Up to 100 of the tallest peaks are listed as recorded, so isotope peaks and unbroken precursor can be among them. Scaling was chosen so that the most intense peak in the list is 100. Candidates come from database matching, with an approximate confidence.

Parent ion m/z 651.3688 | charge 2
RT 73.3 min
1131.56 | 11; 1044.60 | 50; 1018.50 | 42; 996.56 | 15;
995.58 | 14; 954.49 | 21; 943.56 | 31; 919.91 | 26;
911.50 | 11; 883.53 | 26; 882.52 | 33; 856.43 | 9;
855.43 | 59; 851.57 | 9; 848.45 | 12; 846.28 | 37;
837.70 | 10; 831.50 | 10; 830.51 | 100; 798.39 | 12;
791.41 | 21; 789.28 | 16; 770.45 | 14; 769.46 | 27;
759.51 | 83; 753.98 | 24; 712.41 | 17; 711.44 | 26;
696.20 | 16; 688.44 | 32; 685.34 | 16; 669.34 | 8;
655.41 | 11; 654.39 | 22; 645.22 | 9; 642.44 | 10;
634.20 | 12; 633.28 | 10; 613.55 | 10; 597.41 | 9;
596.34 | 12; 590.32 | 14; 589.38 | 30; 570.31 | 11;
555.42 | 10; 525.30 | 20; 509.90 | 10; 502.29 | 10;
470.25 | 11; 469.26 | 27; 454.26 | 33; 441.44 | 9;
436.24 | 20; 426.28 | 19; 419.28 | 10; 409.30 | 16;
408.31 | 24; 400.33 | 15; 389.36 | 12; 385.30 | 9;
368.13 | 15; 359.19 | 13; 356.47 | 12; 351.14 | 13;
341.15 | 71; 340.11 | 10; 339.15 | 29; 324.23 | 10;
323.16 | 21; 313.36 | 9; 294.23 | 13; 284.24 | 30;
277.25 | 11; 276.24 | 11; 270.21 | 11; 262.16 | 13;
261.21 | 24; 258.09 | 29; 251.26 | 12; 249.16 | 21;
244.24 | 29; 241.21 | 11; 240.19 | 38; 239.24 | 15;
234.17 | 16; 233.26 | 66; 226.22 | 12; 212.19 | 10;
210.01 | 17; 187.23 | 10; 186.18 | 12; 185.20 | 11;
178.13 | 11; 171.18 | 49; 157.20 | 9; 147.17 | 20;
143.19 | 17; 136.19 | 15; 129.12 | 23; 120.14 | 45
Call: EQTLAAVSLLEK
Probability correct: 99%
Modified residues: none; Elemental formula: C57H100N14O20; Precursor mass error: -0.6 ppm; Explained intensity: 31%; Cleavages seen: 10 of 11
Fragment annotation: y(8) = 830.51 | y(7) = 759.51 | b(3)-18 = 341.15 | y(10) = 1044.60 | b(2)-18 = 240.19 | b(4)-18 = 454.26 | y(6) = 688.44 | y(9) = 943.56 | y(5) = 589.38 | b(2) = 258.09 | y(1)-18 = 129.12 | b(5)-18 = 525.30 | y(1) = 147.17 | y(5)+i = 590.32 | b(3) = 359.19 | y(3) = 389.36 | b(6)-18 = 596.34 | y(2) = 276.24 | prec-18^2 = 642.44 | y(4) = 502.29 | y(8)+i = 831.50

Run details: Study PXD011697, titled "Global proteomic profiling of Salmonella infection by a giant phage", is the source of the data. Sample conditions: organism: Salmonella enterica serovar Typhimurium; material: cells; medium: M9CA medium with glucose. Enzyme: trypsin. Instrument used: Orbitrap Fusion Lumos. Fragment tolerance: 0.5 m/z.